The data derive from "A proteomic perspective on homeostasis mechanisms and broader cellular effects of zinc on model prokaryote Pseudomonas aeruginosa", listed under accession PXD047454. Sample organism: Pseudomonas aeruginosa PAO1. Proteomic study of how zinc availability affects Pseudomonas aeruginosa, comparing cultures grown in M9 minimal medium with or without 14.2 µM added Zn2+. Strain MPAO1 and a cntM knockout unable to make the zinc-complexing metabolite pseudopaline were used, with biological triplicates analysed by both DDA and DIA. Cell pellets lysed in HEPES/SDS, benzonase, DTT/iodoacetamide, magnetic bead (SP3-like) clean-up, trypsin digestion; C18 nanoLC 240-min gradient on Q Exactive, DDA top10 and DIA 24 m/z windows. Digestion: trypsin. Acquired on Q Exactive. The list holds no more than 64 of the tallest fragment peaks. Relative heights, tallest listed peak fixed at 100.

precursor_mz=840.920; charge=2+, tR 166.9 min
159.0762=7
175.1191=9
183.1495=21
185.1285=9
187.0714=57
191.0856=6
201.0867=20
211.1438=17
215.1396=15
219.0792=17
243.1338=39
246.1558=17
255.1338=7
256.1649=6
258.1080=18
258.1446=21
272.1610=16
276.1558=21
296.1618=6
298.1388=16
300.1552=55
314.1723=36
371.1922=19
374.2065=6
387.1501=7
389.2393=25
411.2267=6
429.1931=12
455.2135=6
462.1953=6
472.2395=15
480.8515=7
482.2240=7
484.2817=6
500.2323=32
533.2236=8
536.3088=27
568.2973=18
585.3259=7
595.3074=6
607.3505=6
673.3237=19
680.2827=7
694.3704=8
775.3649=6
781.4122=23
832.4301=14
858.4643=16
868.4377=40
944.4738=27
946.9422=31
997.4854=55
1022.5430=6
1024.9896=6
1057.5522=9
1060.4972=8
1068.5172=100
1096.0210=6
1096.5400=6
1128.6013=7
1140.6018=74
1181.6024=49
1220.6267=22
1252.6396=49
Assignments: 276.1558 y(2) +EK, 389.2393 y(3) +I, 536.3088 y(4) +F, 607.3505 y(5) +A, 694.3704 y(6) +S, 781.4122 y(7) +S, 868.4377 y(8) +S, 997.4854 y(9) +E, 1068.5172 y(10) +A, 1181.6024 y(11) +L, 1252.6396 y(12) +A, 187.0714 b(2) +GE, 300.1552 b(3) +L, 429.1931 b(4) +E, 500.2323 b(5) +A, 258.1446 y(2)-H2O, 482.2240 b(5)-H2O, 595.3074 b(6)-H2O, 159.0762 a(2), 272.1610 a(3), 472.2395 a(5), 185.1285 internal-AL, 201.0867 internal-EA, 215.1396 internal-EL-CO, 243.1338 internal-EL, 256.1649 internal-ALA, 296.1618 internal-LEA-H2O, 314.1723 internal-LEA
Candidates, best first:
#1 GELEALAESSSAFIEK (prob. 0.99)
PTMs: none; Calculated monoisotopic mass: 1679.8254 Da; Matched intensity: 61%; Backbone bonds with an ion: 13 of 15; Species: Pseudomonas aeruginosa; Observed mass: 1679.825 Da; Order not shown by the fragments: G1-E2, E15-K16